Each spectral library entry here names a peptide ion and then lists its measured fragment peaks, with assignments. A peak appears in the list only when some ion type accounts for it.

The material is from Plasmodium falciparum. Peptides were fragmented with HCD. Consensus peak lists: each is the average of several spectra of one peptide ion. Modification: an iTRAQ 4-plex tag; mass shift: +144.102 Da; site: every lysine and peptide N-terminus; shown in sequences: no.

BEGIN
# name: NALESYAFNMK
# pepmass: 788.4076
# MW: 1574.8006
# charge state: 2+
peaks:
136.076 63 (imm Y), 145.109 29 (intact tag), 259.151 15 (b1)
291.215 100 (y1), 330.190 23 (b2), 415.278 22 (a3)
422.255 43 (y2), 443.272 23 (b3), 536.299 33 (y3)
572.315 42 (b4), 641.339 14 (b5-H2O), 659.349 15 (b5)
683.365 28 (y4), 754.404 22 (y5), 779.898 12 (p-NH3++)
917.459 9 (y6), 1004.496 13 (y7)
END
ID confidence: secure

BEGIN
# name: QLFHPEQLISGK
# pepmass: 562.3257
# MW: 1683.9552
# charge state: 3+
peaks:
101.071 8 (imm Q), 102.055 11 (imm E), 110.072 50 (imm H)
145.109 38 (intact tag), 173.129 5 (int(IS-CO)), 183.114 4 (int(IS-H2O))
199.108 22 (int(PE-CO)), 201.124 6 (int(IS)), 214.156 6 (int(QL-CO))
227.104 30 (int(PE)), 235.120 6 (int(HP)), 242.151 6 (int(QL))
258.109 5 (int(EQ)), 273.169 17 (b1), 291.216 73 (y1)
335.695 15 (b4++), 348.238 41 (y2), 355.163 38 (int(PEQ))
386.253 24 (b2), 435.271 100 (y3), 448.743 29 (b6++)
468.247 9 (int(PEQL)), 505.328 16 (a3), 508.302 5 (y8++)
512.772 34 (b7++), 533.323 50 (b3), 548.355 53 (y4)
569.315 10 (b8++), 642.388 23 (a4), 661.440 22 (y5)
670.383 34 (b4), 772.474 10 (y6-NH3), 789.499 10 (y6)
918.544 4 (y7), 1015.594 5 (y8)
END
ID confidence: secure

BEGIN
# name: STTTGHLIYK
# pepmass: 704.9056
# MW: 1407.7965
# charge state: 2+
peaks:
110.072 11 (imm H), 145.109 20 (intact tag), 195.088 5 (int(GH))
204.146 8 (a1), 232.141 16 (b1), 251.151 4 (int(HL))
291.216 66 (y1), 296.136 5 (int(TGH)), 305.196 4 (a2)
308.173 7 (int(GHL)), 333.190 8 (b2), 365.187 17 (b6++)
406.243 4 (a3), 409.221 5 (int(TGHL)), 416.227 11 (b3-H2O)
421.257 4 (int(GHLI)), 421.729 9 (b7++), 434.238 8 (b3)
454.280 100 (y2), 517.275 10 (b4-H2O), 535.286 6 (b4)
567.364 72 (y3), 574.297 15 (b5-H2O), 592.307 20 (b5)
680.448 34 (y4), 695.903 17 (p-H2O++), 701.372 32 (a6)
711.355 4 (b6-H2O), 729.367 51 (b6), 814.457 6 (a7)
817.508 15 (y5), 842.451 25 (b7), 874.529 21 (y6)
955.536 14 (b8), 975.580 13 (y7), 1076.625 8 (y8)
1118.601 4 (b9), 1177.673 9 (y9)
END
ID confidence: secure

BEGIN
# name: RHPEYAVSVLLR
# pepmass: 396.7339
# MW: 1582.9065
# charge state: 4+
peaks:
110.072 43 (imm H), 136.077 62 (imm Y), 145.109 39 (intact tag)
158.094 15 (y1-NH3), 159.114 21 (int(VS-CO)), 175.120 69 (y1)
187.109 10 (int(VS)), 199.182 20 (int(LL-CO)), 227.105 12 (int(PE))
227.177 7 (int(LL)), 235.121 15 (int(HP)), 268.167 5 (b3++)
271.179 20 (y2-NH3), 288.206 45 (y2), 301.216 5 (b1)
332.689 100 (b4++), 384.264 5 (y3-NH3), 390.170 6 (int(PEY))
401.291 62 (y3), 414.222 63 (b5++), 438.274 12 (b2)
449.741 44 (b6++), 500.360 11 (y4), 533.787 7 (b8-H2O++)
587.393 13 (y5), 664.372 13 (b4), 827.438 7 (b5)
870.480 7 (a6), 898.475 10 (b6)
END
ID confidence: secure